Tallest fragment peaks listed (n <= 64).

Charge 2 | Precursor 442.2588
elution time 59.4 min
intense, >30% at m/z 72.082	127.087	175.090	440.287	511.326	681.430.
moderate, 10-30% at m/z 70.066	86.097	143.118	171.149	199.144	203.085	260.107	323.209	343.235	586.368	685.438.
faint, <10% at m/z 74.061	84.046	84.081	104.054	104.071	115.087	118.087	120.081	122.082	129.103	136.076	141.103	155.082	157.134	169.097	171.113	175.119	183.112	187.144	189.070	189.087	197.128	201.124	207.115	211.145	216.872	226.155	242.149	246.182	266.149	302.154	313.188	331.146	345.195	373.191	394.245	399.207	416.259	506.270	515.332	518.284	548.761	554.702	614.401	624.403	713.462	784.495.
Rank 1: AMGIAPPKV - 99%
Chemical formula: C40H70N10O10S | Theoretical neutral mass: 882.4997 Da | Mass error: +3.8 ppm | Bonds covered: 7 of 8 | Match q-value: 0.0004 | Protein: U4/U6 small nuclear ribonucleoprotein Prp3 (PRPF3, O43395) | Organism: Homo sapiens | Measured neutral mass: 882.503 Da | Order not shown by the fragments: A1-M2
Fragment ions: y_1 +V 118.087, y_2 +K 246.182, y_3 +P 343.235, y_4 +P 440.287, y_5 +A 511.326, y_6 +I 624.403, y_7 +G 681.430, b_2 +AM 203.085, b_3 +G 260.107, b_4 +I 373.191, a_2 175.090, a_4 345.195, int. AP-CO 141.103, int. GI-CO 143.118, int. AP 169.097, int. GI 171.113, int. MG 189.070, int. PK 226.155, int. GIA 242.149, int. APP 266.149, int. MGI 302.154, int. PPK 323.209, int. APPK 394.245, imm P 70.066, imm V 72.082, imm K-NH3 84.081, imm L/I 86.097, imm M 104.054

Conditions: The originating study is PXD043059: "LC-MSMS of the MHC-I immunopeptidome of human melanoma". Sample species: Homo sapiens. The workflow contained no protease digestion step. The spectra were recorded on orbitrap.